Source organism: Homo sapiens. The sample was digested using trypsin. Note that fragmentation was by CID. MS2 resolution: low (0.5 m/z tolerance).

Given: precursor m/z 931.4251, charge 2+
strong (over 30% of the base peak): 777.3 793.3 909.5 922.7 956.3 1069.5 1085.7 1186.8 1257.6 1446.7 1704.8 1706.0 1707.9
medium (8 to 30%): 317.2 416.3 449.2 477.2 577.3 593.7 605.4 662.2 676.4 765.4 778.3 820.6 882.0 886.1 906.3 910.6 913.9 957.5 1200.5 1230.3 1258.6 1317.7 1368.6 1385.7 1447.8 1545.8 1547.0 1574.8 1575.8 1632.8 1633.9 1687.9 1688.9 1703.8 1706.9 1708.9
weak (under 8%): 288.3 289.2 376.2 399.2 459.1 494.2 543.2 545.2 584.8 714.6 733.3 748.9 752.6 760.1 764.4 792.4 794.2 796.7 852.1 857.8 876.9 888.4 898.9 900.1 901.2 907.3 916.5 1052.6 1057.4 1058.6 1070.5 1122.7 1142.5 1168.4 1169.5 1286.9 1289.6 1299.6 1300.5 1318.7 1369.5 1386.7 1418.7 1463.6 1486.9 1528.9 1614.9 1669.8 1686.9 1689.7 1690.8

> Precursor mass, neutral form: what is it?
By the relation M = (m/z − 1.00728) × 2, M is 1860.836 Da.

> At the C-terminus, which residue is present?
The residue is arginine (R).

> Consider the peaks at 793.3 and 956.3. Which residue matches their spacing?
The difference is 163.0, which corresponds to tyrosine (Y), residue mass 163.1.

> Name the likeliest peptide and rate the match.
1. [TMT6plex]-SC[Carbamidomethyl]QGMYETMEQLR (confidence 0.99)

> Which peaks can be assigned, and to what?
m/z 1085.7: b7
m/z 922.7: prec-H2O++
m/z 777.3: y6
m/z 793.3: b5
m/z 1446.7: b10
m/z 1257.6: y10
m/z 1186.8: b8
m/z 956.3: b6
m/z 1069.5: y8
m/z 1687.9: b12
m/z 662.2: b4
m/z 1317.7: b9
m/z 906.3: y7
m/z 605.4: b3
m/z 416.3: y3
m/z 1258.6: y10 isotope
m/z 1545.8: y12
m/z 1385.7: y11
m/z 1574.8: b11
m/z 1447.8: b10 isotope
m/z 477.2: b2
m/z 765.4: a5
m/z 1547.0: y12 isotope
m/z 957.5: b6 isotope
m/z 676.4: y5
m/z 1688.9: b12 isotope
m/z 317.2: b1
m/z 1200.5: y9
m/z 577.3: a3
m/z 778.3: y6 isotope
m/z 1575.8: b11 isotope
m/z 1368.6: y11-NH3
m/z 449.2: a2
m/z 907.3: y7 isotope
m/z 1168.4: b8-H2O
m/z 794.2: b5 isotope
m/z 1386.7: y11 isotope
m/z 1070.5: y8 isotope
m/z 1299.6: b9-H2O
m/z 545.2: y4
m/z 1289.6: a9
m/z 399.2: y3-NH3
m/z 289.2: a1
m/z 1318.7: b9 isotope
m/z 1669.8: b12-H2O
m/z 1369.5: y11-NH3 isotope
m/z 1052.6: y8-NH3
m/z 888.4: y7-H2O
m/z 288.3: y2
m/z 1418.7: a10

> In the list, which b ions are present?
b1, b2, b3, b4, b5, b6, b7, b8, b9, b10, b11 and b12.

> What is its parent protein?
TBC1 domain family member 10B (TBC1D10B, Q4KMP7), residues 572 to 584.